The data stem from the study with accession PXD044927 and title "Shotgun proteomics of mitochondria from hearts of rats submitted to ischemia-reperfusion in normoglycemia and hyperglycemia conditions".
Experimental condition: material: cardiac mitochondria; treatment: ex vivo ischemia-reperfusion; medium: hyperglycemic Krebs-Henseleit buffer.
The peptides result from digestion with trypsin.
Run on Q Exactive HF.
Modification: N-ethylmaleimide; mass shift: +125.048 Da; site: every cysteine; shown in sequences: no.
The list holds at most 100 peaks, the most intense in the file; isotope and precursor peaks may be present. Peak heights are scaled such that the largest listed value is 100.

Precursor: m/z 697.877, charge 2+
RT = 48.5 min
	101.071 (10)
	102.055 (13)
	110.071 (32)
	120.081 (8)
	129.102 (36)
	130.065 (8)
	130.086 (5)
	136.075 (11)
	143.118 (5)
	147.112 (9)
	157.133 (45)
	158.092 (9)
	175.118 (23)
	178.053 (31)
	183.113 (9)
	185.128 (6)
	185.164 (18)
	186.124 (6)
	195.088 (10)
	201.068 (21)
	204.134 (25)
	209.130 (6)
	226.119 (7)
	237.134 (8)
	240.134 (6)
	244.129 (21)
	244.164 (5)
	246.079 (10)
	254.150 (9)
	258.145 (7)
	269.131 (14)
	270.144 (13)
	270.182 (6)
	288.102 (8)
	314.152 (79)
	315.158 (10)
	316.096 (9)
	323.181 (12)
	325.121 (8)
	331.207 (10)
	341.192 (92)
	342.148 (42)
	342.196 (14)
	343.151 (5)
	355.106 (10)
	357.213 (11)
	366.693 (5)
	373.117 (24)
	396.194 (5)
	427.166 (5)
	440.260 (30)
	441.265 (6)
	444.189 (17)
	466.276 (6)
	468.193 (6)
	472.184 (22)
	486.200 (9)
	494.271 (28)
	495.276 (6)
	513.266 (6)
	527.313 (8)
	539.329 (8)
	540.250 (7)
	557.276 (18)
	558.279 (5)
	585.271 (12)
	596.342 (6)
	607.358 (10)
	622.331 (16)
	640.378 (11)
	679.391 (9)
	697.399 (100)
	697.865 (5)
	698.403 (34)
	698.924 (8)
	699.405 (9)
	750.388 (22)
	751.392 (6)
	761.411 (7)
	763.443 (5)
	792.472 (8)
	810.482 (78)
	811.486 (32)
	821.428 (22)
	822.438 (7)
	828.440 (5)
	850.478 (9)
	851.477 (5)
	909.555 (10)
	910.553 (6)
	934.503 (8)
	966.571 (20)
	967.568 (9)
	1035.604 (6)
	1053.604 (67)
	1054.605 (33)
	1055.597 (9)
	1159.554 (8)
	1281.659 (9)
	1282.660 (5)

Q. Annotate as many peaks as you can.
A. 147.112 -> y(1) +K, 204.134 -> y(2) +G, 341.192 -> y(3) +H, 440.260 -> y(4) +V, 539.329 -> y(5) +V, 640.378 -> y(6) +T, 810.482 -> y(8) +LG, 909.555 -> y(9) +V, 966.571 -> y(10) +G, 1053.604 -> y(11) +S, 1281.659 -> y(12) +C, 342.148 -> b(2) +LC, 486.200 -> b(4) +SG, 585.271 -> b(5) +V, 129.102 -> y(1)-H2O, 130.086 -> y(1)-NH3, 186.124 -> y(2)-H2O, 323.181 -> y(3)-H2O, 679.391 -> y(7)-H2O, 792.472 -> y(8)-H2O, 468.193 -> b(4)-H2O, 314.152 -> a(2), 557.276 -> a(5), 195.088 -> int(HG), 226.119 -> int(SGV-H2O), 237.134 -> int(VH), 240.134 -> int(GTV-H2O), 244.129 -> int(SGV), 258.145 -> int(GTV), 270.182 -> int(GVL), 288.102 -> int(CS-CO), 316.096 -> int(CS), 355.106 -> int(CSG-H2O), 357.213 -> int(SGVL), 373.117 -> int(CSG), 472.184 -> int(CSGV), 110.071 -> imm(H), 315.158 -> a(2) isotope, 342.196 -> y(3) isotope, 343.151 -> b(2) isotope, 441.265 -> y(4) isotope, 558.279 -> a(5) isotope, 811.486 -> y(8) isotope, 910.553 -> y(9) isotope, 967.568 -> y(10) isotope, 1054.605 -> y(11) isotope, 1282.660 -> y(12) isotope

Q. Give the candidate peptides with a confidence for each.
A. LCSGVLGTVVHGK
Conf.: near certain, 99%
Probable co-eluting peptide: LAKVDATEESDLAQQYGVR/3 at m/z 698.36, with 175.118 -> y(1), 185.128 -> b(2), 331.207 -> y(3), 494.271 -> y(4), 622.331 -> y(5), 699.405 -> b(7), 750.388 -> y(6), 821.428 -> y(7), 828.440 -> b(8), 934.503 -> y(8), 1159.554 -> b(11)